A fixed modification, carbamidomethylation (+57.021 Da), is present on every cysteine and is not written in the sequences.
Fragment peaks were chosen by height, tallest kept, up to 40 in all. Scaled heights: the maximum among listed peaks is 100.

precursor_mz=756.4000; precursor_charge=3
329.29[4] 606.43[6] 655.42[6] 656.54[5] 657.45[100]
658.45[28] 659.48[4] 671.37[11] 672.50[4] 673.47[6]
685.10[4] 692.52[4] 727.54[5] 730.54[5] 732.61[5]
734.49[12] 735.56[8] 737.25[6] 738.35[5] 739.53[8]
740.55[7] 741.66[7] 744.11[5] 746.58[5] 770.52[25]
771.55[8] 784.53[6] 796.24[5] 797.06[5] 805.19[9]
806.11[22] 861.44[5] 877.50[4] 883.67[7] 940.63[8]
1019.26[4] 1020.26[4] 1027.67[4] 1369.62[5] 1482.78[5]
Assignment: LDYTLKPM(ox)DFSGIIPALQTK [fairly high, 90%]
Modifications: oxidation on M8
Intensity explained: 60%
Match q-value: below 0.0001
Neutral mass: 2266.178 Da
Residues whose order the peaks leave open: L1-D2, Y3-L5, P7-F10, P15-K20
Annotated peaks:
- 329.29: y6++
- 606.43: b5
- 655.42: b11-H2O++
- 657.45: y6
- 658.45: y6 13C
- 734.49: b6
- 770.52: y7
- 771.55: y7 13C
- 806.11: b14++
- 883.67: y8
- 940.63: y9
- 1020.26: y18++
- 1027.67: y10

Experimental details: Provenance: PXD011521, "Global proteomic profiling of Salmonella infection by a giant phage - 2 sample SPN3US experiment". Digestion of the proteins employed trypsin. Instrument used: LTQ Orbitrap Velos. Fragment masses are of low resolution, good to about 0.5 m/z.